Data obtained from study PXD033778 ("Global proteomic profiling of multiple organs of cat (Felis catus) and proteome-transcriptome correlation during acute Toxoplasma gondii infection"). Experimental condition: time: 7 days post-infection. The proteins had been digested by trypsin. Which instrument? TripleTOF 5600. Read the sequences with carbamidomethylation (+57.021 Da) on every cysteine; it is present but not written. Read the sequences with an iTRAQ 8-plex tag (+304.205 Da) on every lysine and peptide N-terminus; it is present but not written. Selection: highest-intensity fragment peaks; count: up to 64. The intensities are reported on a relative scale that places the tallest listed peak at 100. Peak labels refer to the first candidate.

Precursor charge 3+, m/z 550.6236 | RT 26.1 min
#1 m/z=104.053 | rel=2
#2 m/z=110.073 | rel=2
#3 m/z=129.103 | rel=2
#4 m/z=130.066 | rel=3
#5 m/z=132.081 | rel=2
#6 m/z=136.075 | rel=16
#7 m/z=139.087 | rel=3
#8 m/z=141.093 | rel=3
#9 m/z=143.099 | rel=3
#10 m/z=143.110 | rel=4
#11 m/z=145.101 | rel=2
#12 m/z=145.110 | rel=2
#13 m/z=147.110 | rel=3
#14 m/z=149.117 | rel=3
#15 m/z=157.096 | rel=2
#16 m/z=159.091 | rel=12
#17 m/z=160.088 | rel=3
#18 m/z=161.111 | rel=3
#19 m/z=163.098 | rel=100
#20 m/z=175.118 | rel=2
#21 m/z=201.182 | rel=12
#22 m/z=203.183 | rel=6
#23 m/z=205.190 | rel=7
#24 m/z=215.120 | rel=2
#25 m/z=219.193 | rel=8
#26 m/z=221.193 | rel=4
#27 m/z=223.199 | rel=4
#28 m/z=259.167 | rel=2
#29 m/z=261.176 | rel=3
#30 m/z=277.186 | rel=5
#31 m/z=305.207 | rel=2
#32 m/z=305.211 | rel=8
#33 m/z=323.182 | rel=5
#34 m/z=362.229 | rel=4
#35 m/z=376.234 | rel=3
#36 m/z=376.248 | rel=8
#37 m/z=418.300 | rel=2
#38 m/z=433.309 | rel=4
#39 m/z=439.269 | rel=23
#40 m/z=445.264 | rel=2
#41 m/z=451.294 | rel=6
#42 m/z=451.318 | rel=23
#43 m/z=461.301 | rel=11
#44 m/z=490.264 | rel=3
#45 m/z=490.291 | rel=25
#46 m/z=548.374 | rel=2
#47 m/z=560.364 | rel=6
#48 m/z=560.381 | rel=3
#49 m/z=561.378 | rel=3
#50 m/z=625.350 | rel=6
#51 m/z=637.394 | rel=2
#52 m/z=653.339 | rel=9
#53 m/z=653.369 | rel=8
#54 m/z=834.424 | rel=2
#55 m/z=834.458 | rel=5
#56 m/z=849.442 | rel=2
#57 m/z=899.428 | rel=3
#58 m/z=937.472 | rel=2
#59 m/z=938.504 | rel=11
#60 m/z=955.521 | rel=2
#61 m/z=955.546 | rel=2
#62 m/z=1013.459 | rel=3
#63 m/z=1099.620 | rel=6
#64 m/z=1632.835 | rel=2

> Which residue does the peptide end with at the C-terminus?
It is lysine (K).

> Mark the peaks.
104.053 Imm-M; 136.075 Imm-Y; 159.091 Imm-W; 305.211 cleaved tag; 376.248 b1; 433.309 y1-H2O; 451.318 y1; 490.291 b2; 625.350 a3; 637.394 y2; 849.442 y4-NH3; 899.428 b5; 1013.459 b6

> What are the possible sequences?
ANYMDNWK
Reliability: 0.99

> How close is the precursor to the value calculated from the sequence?
The theoretical value, m/z 550.6237, yields a relative error of -0.2 ppm.

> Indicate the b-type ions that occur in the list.
b1, b2, b5 and b6.

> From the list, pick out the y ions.
y1 and y2.